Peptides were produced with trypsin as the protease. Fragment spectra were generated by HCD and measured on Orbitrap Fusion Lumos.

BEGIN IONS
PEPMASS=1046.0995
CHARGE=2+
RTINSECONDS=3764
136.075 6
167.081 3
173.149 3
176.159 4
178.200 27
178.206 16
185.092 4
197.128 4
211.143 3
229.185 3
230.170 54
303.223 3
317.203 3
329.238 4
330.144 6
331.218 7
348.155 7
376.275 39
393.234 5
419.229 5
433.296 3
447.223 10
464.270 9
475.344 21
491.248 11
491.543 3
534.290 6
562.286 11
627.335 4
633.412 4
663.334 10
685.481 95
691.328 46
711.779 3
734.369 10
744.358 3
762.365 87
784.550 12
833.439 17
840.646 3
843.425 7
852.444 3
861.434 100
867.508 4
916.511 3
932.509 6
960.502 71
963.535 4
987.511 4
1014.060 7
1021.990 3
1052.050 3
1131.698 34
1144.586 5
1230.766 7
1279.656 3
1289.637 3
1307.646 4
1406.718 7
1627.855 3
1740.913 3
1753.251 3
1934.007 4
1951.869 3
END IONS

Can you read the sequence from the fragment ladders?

The precursor at m/z 1046.0995 with charge 2+ has a neutral mass of 2090.184 Da.

y-ion series, C-terminus onward, starting at 19.018 (water plus a proton):
y1 376.275: +357.257 = K(+229.16)
y2 475.344: +99.069 = V
y4 685.481: +210.137 = possibly L/I + P
y5 784.550: +99.069 = V
y? 1131.698: +347.148 = a gap of unknown composition
y? 1230.766: +99.068 = V
The gap from the last y ion to the whole peptide (MH+) is 860.43, which corresponds to a gap of unknown composition

b ions read from the N-terminal end; the starting point is a proton (1.007):
b1 331.218: +330.211 = T with the terminal +229.16
b2 491.248: +160.030 = C(+57.02)
b3 562.286: +71.038 = A
b4 691.328: +129.042 = E
b5 762.365: +71.037 = A
b6 861.434: +99.069 = V
b7 960.502: +99.068 = V
b9 1144.586: +184.084 = possibly P + S
b10 1307.646: +163.060 = Y
b11 1406.718: +99.072 = V

Together the steps give [TMT6plex]-TC[Carbamidomethyl]AEAVV[184.084 Da]YV[210.137 Da]VK[TMT6plex], with each open stretch written as its mass.

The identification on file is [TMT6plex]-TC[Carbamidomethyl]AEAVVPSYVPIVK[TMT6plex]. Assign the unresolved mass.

184.084 Da is PS, whose residues add up to 184.085.
210.137 Da is PI, whose residues add up to 210.137.
Total: 2090.185 Da calculated, 2090.184 Da from the precursor.

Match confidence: 99%
Fragment annotation:
* 136.08 = imm Y
* 167.08 = internal PS-H2O
* 185.09 = internal PS
* 197.13 = internal VP
* 211.14 = internal PI
* 230.17 = whole tag
* 303.22 = a1
* 330.14 = internal PSY-H2O
* 331.22 = b1
* 348.16 = internal PSY
* 376.28 = y1
* 447.22 = internal VPSY
* 475.34 = y2
* 491.25 = b2
* 534.29 = a3
* 562.29 = b3
* 663.33 = a4
* 685.48 = y4
* 691.33 = b4
* 734.37 = a5
* 744.36 = b5-H2O
* 762.37 = b5
* 784.55 = y5
* 833.44 = a6
* 843.43 = b6-H2O
* 861.43 = b6
* 932.51 = a7
* 960.50 = b7
* 1131.70 = y8
* 1144.59 = b9
* 1230.77 = y9
* 1279.66 = a10
* 1289.64 = b10-H2O
* 1307.65 = b10
* 1406.72 = b11
Looks chimeric with: [TMT6plex]-YAPSGFYIASGDISGK[TMT6plex] (2+), giving y2 433.30, b2 464.27, y4 633.41, b6 852.44, y8 963.54, y14 1627.86